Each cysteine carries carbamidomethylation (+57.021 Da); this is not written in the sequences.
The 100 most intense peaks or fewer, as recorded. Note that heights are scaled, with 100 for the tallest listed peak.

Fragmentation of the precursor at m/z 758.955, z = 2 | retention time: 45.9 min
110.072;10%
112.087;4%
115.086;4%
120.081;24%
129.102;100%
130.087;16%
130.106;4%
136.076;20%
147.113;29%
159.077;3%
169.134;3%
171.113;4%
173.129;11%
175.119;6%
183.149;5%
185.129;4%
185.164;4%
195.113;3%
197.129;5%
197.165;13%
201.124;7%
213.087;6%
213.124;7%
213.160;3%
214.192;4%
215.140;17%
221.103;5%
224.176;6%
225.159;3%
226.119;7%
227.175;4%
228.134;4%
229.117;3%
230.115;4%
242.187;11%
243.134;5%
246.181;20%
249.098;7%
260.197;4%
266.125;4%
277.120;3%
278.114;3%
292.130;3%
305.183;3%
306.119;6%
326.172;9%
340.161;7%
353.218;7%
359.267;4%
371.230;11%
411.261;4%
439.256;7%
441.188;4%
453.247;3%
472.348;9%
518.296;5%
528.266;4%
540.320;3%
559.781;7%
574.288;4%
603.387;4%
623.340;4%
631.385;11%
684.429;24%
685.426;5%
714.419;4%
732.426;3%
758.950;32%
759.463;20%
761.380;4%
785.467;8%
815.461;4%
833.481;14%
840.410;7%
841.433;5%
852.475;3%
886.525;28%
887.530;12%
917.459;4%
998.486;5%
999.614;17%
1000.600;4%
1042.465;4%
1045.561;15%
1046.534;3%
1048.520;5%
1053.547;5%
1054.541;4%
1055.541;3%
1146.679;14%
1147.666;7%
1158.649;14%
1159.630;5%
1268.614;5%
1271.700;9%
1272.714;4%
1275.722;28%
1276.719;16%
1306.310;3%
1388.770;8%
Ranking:
1. KIEFLTTPDLIVK, 99%
Chemical formula: C72H121N15O20
Calculated monoisotopic mass: 1515.8912 Da
Bonds covered: 10 of 12
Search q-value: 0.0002
From protein: Lipid kinase, YegS/Rv2252/BmrU family (ANACAC_03444, B0MIJ0)
Protein positions: 236-248
Protein's organism: Anaerostipes caccae
Fragment matches:
120.08	immonium F
129.10	y1-H2O
130.09	y1-NH3
130.11	y1-H2O M+1
147.11	y1
185.16	internal IV-CO
197.13	internal LT-H2O
201.12	internal DL-CO
213.09	internal PD
213.16	internal IV
214.19	a2
215.14	internal LT
224.18	b2-H2O
225.16	b2-NH3
227.18	internal LI
229.12	internal DL
242.19	b2
243.13	internal IE
246.18	y2
277.12	internal EF
326.17	internal PDL
353.22	b3-H2O
359.27	y3
371.23	b3
439.26	internal PDLI
472.35	y4
518.30	b4
603.39	a5
631.39	b5
684.43	y6
714.42	b6-H2O
732.43	b6
758.95	parent²⁺
785.47	y7
815.46	b7-H2O
833.48	b7
886.53	y8
887.53	y8 M+1
999.61	y9
1045.56	b9
1146.68	y10
1158.65	b10
1275.72	y11
1276.72	y11 M+1

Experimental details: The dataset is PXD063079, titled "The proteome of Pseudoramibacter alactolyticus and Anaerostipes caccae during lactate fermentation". Species in the dataset: Anaerostipes caccae and Pseudoramibacter alactolyticus. Conditions of this sample: material: cells; time: mid-exponential phase. Proteolytic enzyme: trypsin. Precursors were fragmented using HCD; instrument: Q Exactive.